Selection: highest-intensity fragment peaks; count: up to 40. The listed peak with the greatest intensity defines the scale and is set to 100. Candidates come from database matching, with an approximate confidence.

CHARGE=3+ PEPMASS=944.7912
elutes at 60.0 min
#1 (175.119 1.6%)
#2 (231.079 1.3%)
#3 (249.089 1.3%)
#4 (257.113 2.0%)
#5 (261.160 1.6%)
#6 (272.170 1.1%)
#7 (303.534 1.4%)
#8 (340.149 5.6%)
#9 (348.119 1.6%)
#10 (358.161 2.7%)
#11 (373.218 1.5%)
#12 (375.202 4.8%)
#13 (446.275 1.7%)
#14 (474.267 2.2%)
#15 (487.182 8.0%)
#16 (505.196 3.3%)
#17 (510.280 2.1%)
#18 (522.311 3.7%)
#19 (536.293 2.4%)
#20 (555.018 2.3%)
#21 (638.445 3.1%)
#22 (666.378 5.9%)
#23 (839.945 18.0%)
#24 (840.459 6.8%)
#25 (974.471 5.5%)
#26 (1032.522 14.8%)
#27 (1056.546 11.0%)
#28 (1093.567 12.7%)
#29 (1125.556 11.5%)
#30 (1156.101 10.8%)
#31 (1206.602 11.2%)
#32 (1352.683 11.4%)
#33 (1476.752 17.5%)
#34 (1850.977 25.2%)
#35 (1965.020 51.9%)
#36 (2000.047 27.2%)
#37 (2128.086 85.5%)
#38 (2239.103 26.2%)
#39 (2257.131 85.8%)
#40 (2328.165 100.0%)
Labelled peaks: 2328.165 [y(20)]; 2257.131 [y(19)]; 2128.086 [y(18)]; 1965.020 [y(17)]; 2239.103 [y(19)-H2O]; 1850.977 [y(16)]; 839.945 [y(14)++]; 1352.683 [y(11)-NH3]; 487.182 [b(4)-H2O]; 666.378 [y(5)]; 340.149 [b(3)-H2O]; 505.196 [b(4)]; 358.161 [b(3)]; 510.280 [y(4)]; 257.113 [b(2)]; 175.119 [y(1)]; 348.119 [internal-M(ox)AE]; 373.218 [y(3)]; 231.079 [internal-TM(ox)-H2O]; 249.089 [internal-TM(ox)]
Best hit: (fo)-EVTM(ox)AEYNATPLVYLQSPDRHPTR
ID confidence: 75%
Could also be: nothing close
Measured neutral mass: 2831.352 Da

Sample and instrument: Source species: Chlamydomonas reinhardtii. Conditions of this sample: material: cells, membrane-enriched pellet; treatment: control (UV-B blocked); time: 16 h; medium: High Salt Medium. The enzyme used for digestion was trypsin. Mass spectrometer: Q Exactive HF.